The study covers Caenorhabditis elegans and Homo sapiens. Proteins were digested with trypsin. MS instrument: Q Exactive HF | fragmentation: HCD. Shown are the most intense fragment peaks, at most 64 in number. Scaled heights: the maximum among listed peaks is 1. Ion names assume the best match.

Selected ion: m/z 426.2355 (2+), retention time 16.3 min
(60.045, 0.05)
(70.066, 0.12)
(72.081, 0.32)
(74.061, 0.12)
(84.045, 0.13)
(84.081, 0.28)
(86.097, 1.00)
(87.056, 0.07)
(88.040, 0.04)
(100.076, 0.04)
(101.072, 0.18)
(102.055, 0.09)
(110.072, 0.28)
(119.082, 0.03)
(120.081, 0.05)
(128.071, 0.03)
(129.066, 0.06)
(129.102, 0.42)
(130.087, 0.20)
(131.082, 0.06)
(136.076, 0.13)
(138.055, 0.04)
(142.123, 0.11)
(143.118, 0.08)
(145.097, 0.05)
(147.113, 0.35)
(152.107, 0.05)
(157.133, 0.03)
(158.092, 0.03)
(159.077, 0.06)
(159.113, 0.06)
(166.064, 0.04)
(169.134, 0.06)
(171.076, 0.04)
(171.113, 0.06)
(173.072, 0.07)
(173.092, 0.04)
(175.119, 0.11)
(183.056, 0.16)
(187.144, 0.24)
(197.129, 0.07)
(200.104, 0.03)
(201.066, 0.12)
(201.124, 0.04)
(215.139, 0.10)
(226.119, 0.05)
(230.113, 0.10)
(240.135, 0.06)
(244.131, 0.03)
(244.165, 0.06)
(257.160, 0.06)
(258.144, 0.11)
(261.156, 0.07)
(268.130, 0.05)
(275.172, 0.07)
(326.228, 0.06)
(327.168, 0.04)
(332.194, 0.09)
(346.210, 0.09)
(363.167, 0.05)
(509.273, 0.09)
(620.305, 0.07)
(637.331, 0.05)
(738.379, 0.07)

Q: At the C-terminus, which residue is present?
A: The residue is lysine (K).

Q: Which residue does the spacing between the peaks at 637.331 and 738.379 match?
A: Measured gap 101.048 versus residue mass 101.048: a match to threonine (T).

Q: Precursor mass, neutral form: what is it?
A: In daltons, 850.456, from (m/z − 1.00728) × 2.

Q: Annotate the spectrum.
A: 74.061 (immonium T) | 84.045 (immonium Q-NH3) | 84.081 (immonium K-NH3) | 86.097 (immonium L/I) | 101.072 (immonium Q) | 129.102 (y1-H2O) | 130.087 (y1-NH3) | 136.076 (immonium Y) | 147.113 (y1) | 187.144 (a2) | 197.129 (b2-H2O) | 215.139 (b2) | 257.160 (y2-H2O) | 258.144 (y2-NH3) | 275.172 (y2) | 346.210 (y3) | 363.167 (QYA internal) | 509.273 (y4) | 620.305 (y5-NH3) | 637.331 (y5) | 738.379 (y6)

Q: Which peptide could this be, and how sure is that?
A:
* LTQYAQK - very high

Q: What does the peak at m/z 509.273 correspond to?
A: m/z 509.273 is labelled y4, which refers to the last 4 residues (YAQK), charge 1+.

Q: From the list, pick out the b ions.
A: b2.

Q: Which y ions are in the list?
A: y1, y2, y3, y4, y5 and y6.